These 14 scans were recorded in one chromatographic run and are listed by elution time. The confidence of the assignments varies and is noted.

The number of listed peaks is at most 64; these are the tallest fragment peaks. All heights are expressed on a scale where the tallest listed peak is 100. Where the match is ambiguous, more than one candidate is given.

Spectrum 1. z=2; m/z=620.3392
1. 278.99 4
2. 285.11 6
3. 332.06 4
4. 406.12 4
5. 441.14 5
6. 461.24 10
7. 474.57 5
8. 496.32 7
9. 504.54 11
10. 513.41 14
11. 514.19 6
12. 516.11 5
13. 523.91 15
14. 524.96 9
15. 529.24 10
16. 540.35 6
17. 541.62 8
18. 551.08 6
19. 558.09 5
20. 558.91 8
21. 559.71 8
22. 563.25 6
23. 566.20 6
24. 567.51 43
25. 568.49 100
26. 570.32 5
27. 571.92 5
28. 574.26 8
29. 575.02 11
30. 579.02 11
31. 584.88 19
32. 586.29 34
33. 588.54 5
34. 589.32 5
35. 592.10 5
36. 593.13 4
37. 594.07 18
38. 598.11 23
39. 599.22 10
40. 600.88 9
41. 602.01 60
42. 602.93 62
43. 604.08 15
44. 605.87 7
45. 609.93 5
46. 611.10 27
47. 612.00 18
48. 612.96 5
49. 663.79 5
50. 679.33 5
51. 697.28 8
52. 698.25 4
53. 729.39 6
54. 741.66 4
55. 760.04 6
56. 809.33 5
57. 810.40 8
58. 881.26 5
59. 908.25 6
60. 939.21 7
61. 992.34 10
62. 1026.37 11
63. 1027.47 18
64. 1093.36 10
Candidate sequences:
1) (+57.02)-GVSEIVHEGKK (60%)
Peaks accounted for: p-H2O++ 611.10, y5 598.11, y9 1026.37, y4 461.24, y5 isotope 599.22, b10 1093.36, y7 810.40, y6 697.28, b8 908.25, y10++ 563.25, y6-H2O 679.33, y6 isotope 698.25, y3 332.06

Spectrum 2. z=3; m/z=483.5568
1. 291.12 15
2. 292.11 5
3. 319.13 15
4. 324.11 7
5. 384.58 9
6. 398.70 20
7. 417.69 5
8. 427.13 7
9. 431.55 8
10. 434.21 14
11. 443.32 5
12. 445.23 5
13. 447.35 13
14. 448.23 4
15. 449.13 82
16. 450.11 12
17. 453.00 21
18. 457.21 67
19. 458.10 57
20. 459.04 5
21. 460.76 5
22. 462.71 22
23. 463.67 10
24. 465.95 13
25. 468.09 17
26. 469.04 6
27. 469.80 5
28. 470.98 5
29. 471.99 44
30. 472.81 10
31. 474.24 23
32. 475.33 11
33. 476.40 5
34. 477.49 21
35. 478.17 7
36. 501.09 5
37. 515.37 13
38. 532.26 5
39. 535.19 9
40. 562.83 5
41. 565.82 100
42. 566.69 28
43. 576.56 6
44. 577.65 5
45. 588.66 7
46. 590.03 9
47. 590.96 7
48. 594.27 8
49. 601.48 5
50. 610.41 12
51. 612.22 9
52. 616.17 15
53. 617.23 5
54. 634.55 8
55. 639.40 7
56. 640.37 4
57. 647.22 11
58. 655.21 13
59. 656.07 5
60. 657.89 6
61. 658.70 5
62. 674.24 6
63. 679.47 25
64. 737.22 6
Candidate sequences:
1) (+57.02)-NFTDVHPDYGAR (70%)
Peaks accounted for: y10++ 565.82, b5-H2O 616.17, a2 or y5++ 291.12, b2 319.13, y9++ 515.37, b4 535.19, y11++ 639.40

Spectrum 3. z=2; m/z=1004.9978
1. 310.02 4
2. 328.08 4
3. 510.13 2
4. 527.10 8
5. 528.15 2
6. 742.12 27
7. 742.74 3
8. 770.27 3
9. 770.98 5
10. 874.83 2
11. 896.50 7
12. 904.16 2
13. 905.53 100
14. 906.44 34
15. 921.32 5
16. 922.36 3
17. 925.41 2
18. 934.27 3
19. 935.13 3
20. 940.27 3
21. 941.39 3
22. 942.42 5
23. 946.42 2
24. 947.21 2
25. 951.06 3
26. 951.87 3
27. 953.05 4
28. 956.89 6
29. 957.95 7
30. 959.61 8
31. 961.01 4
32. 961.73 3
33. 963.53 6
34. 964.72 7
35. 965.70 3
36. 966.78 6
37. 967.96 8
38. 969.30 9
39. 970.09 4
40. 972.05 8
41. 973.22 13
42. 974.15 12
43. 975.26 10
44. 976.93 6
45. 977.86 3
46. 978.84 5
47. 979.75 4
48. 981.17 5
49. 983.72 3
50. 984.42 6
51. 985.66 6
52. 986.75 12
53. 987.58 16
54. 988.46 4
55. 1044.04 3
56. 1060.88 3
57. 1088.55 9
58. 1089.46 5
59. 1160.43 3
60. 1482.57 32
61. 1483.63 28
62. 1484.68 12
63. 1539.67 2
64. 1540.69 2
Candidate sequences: unidentified

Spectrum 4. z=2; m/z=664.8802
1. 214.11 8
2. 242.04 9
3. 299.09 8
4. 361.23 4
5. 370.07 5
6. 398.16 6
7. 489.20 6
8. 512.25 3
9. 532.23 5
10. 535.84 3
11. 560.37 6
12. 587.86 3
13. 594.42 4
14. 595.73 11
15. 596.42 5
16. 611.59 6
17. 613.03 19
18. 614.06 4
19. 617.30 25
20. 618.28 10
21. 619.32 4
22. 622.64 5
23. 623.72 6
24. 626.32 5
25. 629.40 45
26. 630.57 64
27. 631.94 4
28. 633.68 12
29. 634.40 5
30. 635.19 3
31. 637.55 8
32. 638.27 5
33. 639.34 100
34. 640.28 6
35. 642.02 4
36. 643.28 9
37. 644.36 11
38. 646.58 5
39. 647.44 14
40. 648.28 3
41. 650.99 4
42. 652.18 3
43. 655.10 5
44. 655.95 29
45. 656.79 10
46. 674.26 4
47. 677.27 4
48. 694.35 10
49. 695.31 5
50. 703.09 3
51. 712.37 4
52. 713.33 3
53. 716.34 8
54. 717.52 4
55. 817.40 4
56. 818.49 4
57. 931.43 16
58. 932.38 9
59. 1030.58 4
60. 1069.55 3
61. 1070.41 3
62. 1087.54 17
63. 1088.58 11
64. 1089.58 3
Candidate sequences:
1) (+57.02)-ALGVNTVGAQTLK (65%)
Peaks accounted for: p-H2O++ 655.95, y6 617.30, y11 1087.54, y9 931.43, y11 isotope 1088.58, y6 isotope 618.28, b7-H2O 694.35, y9 isotope 932.38, b2 242.04, y7 716.34, a2 214.11, b3 299.09, y5 560.37, y4 489.20, b4 398.16, a4 370.07, y7 isotope 717.52, y3 361.23, y8 817.40, b7 712.37, y10 1030.58, b5 512.25, y11-NH3 1070.41

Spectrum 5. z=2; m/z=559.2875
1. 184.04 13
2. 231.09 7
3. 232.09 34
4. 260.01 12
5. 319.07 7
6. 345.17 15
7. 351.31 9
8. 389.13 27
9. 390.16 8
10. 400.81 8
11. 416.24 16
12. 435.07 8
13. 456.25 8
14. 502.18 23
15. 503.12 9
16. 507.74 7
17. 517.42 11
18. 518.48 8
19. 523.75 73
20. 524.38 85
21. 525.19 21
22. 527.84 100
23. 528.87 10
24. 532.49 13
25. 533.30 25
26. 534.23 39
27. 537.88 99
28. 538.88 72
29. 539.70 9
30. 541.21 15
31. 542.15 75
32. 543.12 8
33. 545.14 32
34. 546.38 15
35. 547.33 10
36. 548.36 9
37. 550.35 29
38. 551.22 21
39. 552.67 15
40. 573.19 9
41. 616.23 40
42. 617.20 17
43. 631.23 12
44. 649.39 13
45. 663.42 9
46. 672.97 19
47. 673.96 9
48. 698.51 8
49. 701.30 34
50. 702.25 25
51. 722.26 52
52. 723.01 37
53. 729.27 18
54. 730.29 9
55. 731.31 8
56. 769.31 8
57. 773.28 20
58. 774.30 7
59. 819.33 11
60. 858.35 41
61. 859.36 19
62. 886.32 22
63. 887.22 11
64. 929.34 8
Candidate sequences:
1) AM(+57.02)EIAEALGR (40%)
2) (+57.02)-AMEIAEALGR (30%)
Peaks accounted for for the first candidate: y9++ 523.75, y8 858.35, y6 616.23, y2 or a2 232.09, y5 545.14, p-H2O++ 550.35, b3 389.13, b4 502.18, b8 886.32, b7 773.28, y8 isotope 859.36, y7 729.27, y6 isotope 617.20, y4 416.24, y3 345.17, b2 260.01, b8 isotope 887.22, y7 isotope 730.29, b5 573.19, b4 isotope 503.12, b3 isotope 390.16, b7 isotope 774.30

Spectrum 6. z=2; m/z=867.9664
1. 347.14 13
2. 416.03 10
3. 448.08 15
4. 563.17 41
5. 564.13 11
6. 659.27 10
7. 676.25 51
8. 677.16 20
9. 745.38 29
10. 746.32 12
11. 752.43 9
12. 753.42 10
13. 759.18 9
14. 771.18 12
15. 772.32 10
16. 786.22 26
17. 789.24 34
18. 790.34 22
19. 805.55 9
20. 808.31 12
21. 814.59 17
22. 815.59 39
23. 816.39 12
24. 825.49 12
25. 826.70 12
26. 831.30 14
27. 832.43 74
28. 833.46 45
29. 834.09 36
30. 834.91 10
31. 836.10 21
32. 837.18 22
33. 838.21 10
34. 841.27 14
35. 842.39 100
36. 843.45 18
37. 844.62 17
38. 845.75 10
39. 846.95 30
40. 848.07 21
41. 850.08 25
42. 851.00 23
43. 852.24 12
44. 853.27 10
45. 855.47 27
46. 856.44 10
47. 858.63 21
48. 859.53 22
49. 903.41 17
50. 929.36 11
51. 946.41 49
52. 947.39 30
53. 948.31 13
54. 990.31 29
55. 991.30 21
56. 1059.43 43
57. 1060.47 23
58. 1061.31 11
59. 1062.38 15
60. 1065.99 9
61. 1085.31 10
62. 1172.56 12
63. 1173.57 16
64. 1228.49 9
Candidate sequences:
1) (+57.02)-TQEFILNSPTVTSIK (60%)
2) TQE(+57.02)FILNSPTVTSIK (10%)
Peaks accounted for for the first candidate: y8 832.43, b5 676.25, y9 946.41, y8 isotope 833.46, y10 1059.43, b4 563.17, b6 789.24, y9 isotope 947.39, b8 990.31, y7 745.38, y10 isotope 1060.47, b6 isotope 790.34, b8 isotope 991.30, b5 isotope 677.16, b7 903.41, y4 448.08, y3 347.14, y11 1172.56, y7 isotope 746.32, y9-NH3 929.36, b4 isotope 564.13, b3 416.03, b5-NH3 659.27

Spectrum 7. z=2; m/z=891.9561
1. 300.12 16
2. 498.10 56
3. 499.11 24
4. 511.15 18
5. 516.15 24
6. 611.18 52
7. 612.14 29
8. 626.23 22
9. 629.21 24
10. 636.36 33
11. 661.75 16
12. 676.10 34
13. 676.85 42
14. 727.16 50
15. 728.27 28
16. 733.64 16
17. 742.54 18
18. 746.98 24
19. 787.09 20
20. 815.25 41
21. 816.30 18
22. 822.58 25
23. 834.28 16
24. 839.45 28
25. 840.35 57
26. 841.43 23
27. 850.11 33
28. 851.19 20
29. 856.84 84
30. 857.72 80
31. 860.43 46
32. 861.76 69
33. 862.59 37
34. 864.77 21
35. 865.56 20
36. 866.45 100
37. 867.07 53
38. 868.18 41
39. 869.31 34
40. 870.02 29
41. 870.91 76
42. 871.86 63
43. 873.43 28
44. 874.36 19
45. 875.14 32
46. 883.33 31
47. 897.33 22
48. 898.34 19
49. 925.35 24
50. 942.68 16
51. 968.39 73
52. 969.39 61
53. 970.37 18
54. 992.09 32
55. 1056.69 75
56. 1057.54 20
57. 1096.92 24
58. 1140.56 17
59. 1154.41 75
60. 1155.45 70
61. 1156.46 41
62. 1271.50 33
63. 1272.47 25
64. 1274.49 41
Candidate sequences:
1) (+57.02)-LEDTLWAGLTDQHVK (60%)
2) LE(+57.02)DTLWAGLTDQHVK (10%)
Peaks accounted for for the first candidate: y10 1154.41, y9 968.39, y7 840.35, b4-H2O 498.10, b5-H2O 611.18, y6 727.16, b6 815.25, y6 isotope 728.27, b4-H2O isotope 499.11, b4 516.15, b5 629.21, b8-H2O 925.35, y7 isotope 841.43, y8 897.33, y5 626.23, y13++ 742.54, y4 511.15, b6 isotope 816.30, b2 300.12

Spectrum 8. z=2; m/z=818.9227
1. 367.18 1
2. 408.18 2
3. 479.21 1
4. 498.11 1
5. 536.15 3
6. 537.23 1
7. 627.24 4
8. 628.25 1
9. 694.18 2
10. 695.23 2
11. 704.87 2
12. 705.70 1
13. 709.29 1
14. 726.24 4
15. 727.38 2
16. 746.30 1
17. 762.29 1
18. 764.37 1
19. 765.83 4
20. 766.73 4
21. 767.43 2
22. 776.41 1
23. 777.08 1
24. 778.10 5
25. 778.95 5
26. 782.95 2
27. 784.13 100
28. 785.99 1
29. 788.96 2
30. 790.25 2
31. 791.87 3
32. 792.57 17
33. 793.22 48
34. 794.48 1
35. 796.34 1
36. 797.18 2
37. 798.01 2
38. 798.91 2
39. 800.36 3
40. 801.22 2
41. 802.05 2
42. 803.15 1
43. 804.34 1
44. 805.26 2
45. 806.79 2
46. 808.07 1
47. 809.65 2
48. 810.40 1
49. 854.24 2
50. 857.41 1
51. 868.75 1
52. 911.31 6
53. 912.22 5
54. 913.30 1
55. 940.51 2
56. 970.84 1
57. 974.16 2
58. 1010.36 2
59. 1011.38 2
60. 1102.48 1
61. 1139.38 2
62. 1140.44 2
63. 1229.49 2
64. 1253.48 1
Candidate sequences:
1) (+57.02)-LTLLEVGC(+57.02)GTGANFK (35%)
Peaks accounted for: y9 911.31, b6 726.24, b5 627.24, y5 536.15, b6 isotope 727.38, b11-H2O 1140.44, y10 1010.36, y3 408.18, y7 694.18, b5 isotope 628.25, y5 isotope 537.23

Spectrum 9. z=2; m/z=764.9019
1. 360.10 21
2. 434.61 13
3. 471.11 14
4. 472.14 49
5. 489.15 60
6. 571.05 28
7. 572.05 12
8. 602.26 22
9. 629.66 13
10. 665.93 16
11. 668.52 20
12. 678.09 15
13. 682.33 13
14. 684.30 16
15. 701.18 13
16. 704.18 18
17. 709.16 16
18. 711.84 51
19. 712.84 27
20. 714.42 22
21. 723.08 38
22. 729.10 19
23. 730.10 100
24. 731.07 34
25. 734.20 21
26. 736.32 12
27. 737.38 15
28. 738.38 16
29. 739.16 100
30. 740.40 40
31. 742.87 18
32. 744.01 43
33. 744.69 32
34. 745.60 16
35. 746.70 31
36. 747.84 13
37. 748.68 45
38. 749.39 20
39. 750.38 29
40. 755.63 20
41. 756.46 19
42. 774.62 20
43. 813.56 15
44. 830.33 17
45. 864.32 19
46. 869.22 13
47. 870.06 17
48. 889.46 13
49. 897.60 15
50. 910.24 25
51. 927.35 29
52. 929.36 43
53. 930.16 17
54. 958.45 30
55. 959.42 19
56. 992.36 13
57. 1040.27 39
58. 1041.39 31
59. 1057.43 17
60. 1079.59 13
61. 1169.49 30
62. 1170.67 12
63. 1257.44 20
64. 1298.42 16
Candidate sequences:
1) (+57.02)-TLEAVQDLLEQGR (70%)
Peaks accounted for: y4 489.15, b4 472.14, b10 1169.49, y8 958.45, b8 927.35, y5 602.26, y3 360.10, y11 1257.44, y8 isotope 959.42, y7 830.33, y9 1057.43, b6-NH3 682.33, b10 isotope 1170.67

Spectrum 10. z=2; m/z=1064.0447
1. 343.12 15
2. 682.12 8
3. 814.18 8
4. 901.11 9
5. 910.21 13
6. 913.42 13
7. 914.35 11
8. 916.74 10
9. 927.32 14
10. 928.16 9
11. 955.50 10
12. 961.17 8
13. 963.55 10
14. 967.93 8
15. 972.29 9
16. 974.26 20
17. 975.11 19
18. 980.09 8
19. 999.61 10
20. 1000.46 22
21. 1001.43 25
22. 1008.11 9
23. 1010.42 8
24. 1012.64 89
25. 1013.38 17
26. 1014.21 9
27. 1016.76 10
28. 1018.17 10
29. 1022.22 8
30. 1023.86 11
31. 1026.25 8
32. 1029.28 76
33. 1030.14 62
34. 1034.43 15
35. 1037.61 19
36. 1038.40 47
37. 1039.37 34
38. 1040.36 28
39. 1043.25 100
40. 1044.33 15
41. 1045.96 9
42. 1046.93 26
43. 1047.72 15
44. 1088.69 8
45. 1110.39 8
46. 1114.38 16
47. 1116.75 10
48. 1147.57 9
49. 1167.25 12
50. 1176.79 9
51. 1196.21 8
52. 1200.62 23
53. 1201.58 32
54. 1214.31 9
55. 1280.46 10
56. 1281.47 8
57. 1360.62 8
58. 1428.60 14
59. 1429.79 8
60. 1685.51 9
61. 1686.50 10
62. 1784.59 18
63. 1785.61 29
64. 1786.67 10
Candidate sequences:
1) (+57.02)-LDGNELDLSLSDLNEVPVK (20%)
2) LDGNE(+57.02)LDLSLSDLNEVPVK (10%)
Peaks accounted for for the first candidate: y11 1200.62, y9 1000.46, b16 or y16 1784.59, y3 or b3 343.12, b8 927.32, y13 1428.60, y8 913.42, b8-NH3 910.21, b15 isotope 1686.50, b11 1214.31, b8 isotope 928.16, b15 1685.51, b10-NH3 1110.39, b6-NH3 682.12, b7 814.18, y13 isotope 1429.79

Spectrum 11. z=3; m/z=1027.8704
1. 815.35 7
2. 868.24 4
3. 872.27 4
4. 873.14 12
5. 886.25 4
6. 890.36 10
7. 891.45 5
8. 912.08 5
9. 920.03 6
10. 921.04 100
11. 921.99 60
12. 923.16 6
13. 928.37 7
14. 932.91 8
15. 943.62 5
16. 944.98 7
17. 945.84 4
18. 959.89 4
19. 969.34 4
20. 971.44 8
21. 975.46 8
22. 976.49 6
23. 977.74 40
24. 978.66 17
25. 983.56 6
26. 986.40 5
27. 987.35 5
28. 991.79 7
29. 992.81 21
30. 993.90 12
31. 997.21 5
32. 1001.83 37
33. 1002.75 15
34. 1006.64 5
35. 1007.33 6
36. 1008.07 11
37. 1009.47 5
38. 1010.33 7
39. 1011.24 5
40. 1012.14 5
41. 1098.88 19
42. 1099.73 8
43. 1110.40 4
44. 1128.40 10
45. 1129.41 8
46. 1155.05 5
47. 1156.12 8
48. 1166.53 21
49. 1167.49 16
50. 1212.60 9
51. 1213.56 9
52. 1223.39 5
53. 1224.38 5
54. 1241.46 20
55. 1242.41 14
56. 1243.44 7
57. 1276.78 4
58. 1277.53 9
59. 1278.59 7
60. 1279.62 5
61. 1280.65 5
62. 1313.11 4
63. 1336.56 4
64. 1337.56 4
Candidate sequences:
1) GIETGAEDLEILPN(+0.98)GLTFFSTGLKYPGIK (65%)
Peaks accounted for: y17++ 921.04, y18++ 977.74, b12 1241.46, y20++ 1098.88, b12 isotope 1242.41, b11 1128.40, y23++ 1277.53, a12 1213.56, y22++ 1212.60, b11 isotope 1129.41

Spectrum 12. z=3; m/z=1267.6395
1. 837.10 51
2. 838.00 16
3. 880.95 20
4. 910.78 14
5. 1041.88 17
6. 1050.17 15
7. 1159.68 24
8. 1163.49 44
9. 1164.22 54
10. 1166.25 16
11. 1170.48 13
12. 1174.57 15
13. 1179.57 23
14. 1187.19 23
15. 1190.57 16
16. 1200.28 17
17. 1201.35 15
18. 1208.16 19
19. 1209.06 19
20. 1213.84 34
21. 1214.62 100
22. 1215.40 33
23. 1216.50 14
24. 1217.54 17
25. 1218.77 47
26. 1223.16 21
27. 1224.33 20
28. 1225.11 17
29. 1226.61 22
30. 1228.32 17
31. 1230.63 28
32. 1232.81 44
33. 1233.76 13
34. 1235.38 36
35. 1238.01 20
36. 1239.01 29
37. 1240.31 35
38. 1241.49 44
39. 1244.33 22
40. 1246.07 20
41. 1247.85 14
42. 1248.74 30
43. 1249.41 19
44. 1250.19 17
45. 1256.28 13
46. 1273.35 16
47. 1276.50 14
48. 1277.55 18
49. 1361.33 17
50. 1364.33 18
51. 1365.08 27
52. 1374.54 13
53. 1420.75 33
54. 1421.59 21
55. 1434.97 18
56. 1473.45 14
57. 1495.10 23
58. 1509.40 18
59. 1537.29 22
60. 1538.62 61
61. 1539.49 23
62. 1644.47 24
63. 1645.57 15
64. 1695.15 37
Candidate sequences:
1) VVNVTGGVSFLNSVTPMDYFPGLNLEGYPNRDSIK picked at isotope +1 (75%)
2) VVNVTGGVSFLNSVTPMDYFPGLNLEGYPN(+0.98)RDSIK (10%)
3) VVNVTGGVSFLNSVTPMDYFPGLN(+0.98)LEGYPNRDSIK (5%)
Peaks accounted for for the first candidate: y20++ or y32+++ 1163.49, y31++ 1695.15, y21++ 1213.84, y25++ 1420.75, y30++ 1644.47, y24++ 1364.33

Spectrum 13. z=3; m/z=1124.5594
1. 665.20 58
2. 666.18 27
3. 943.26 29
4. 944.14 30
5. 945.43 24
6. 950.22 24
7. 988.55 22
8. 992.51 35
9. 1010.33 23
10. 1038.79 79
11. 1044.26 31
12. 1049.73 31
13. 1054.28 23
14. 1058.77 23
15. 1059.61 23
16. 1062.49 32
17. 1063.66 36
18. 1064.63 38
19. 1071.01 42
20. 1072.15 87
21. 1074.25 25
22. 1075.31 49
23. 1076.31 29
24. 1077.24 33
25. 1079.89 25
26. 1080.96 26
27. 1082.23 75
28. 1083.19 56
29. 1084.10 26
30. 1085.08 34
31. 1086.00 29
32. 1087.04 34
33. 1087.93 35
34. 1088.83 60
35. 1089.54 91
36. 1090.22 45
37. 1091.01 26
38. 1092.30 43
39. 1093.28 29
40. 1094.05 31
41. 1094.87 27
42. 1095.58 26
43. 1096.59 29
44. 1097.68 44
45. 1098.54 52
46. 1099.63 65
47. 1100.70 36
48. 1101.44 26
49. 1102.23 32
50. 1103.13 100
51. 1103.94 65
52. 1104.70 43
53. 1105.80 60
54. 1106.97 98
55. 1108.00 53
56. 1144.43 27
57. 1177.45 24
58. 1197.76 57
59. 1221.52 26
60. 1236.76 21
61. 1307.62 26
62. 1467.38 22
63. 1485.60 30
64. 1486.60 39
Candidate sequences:
1) GTQNLLEAC(+57.02)IQASVPAFIFSSSVDVAGPNSYK picked at isotope +1 (35%)
Peaks accounted for: y21++ 1072.15, y6 665.20, y10 1049.73, b14 or y28++ 1485.60, y6 isotope 666.18, y9 950.22

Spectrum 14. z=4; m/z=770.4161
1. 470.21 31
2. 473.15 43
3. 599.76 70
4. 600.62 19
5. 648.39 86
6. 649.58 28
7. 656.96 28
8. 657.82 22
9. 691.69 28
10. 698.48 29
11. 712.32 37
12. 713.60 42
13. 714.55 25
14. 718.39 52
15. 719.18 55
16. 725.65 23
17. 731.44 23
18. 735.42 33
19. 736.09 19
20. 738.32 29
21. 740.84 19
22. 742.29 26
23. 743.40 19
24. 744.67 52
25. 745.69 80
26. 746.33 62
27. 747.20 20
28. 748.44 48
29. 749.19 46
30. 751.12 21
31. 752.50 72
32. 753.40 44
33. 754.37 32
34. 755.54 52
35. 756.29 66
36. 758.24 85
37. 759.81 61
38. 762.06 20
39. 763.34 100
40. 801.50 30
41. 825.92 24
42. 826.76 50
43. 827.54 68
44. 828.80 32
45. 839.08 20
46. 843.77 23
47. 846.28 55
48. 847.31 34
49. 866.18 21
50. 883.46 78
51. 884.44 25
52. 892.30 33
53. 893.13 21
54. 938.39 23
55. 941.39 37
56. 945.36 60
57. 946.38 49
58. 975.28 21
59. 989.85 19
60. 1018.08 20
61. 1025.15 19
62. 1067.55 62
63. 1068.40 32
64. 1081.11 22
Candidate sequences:
1) ADIALVELLYH(+57.02)VEELDPGVVDNFPLLK (60%)
Peaks accounted for: b11++ 648.39, b15++ 883.46, b19++ 1067.55, y8 945.36, y7 846.28, b16++ 941.39, b7 712.32, y7 isotope 847.31, y4 470.21, y6 731.44, b9 938.39, b18++ 1018.08, y17++ or b17++ 989.85

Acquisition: The sample: material: liver. Enzyme: trypsin. Precursor fragmentation: CID. Fragments were measured at unit resolution, so match them within 0.5 m/z.